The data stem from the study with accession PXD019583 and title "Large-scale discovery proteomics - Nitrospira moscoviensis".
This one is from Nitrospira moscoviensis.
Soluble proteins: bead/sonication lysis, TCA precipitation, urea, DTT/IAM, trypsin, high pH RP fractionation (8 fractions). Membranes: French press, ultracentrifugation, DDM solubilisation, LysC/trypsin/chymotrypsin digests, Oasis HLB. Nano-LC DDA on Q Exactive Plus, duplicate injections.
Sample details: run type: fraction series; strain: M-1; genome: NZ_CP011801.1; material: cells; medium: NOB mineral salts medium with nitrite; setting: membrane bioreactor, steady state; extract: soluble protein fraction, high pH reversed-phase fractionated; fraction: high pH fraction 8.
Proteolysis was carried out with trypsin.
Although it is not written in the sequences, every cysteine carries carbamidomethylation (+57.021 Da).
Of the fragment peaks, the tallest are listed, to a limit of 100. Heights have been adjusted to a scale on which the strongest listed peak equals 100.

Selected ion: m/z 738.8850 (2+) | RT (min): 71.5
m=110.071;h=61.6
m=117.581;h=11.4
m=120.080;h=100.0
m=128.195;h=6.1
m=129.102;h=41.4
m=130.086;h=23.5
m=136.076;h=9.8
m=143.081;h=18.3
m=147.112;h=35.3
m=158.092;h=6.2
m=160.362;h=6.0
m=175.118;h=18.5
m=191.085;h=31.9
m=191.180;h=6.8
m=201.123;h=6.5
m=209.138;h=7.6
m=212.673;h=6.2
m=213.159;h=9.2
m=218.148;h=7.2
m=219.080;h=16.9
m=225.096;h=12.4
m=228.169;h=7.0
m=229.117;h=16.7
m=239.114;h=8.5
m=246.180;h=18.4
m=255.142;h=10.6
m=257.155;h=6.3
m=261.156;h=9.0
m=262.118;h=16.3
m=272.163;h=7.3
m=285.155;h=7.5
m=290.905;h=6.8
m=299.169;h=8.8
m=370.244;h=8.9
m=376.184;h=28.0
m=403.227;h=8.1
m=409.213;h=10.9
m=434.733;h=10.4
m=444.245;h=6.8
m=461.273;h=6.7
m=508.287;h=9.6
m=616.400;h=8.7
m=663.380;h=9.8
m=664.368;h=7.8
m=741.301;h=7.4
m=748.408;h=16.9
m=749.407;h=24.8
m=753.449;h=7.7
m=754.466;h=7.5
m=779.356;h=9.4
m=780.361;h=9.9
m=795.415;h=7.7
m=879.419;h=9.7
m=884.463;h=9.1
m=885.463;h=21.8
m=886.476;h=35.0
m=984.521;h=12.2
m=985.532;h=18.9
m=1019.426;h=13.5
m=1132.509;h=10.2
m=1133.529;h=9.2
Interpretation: SMFNMIHSALVVK, 0.99
Modified residues: none; Monoisotopic mass: 1475.7629 Da; Mass error: -5.0 ppm; Share of listed intensity explained: 41%; Cleavages seen: 7 of 12; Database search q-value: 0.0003; Protein match: Nucleotidyltransferase family protein (NITMOv2_3330, A0A0K2GFJ0); Location: 79-91; Taxon: Nitrospira moscoviensis; Neutral mass: 1475.755 Da; Order not shown by the fragments: S1-M2, F3-I6, S8-A9
Matched peaks: imm H at 110.07 | imm F at 120.08 | y1-18 at 129.10 | y1-17 at 130.09 | y1 at 147.11 | a2 at 191.09 | b2 at 219.08 | y2-18 at 228.17 | y2 at 246.18 | y6 at 616.40 | y7 at 753.45 | b9 at 1019.43 | b10 at 1132.51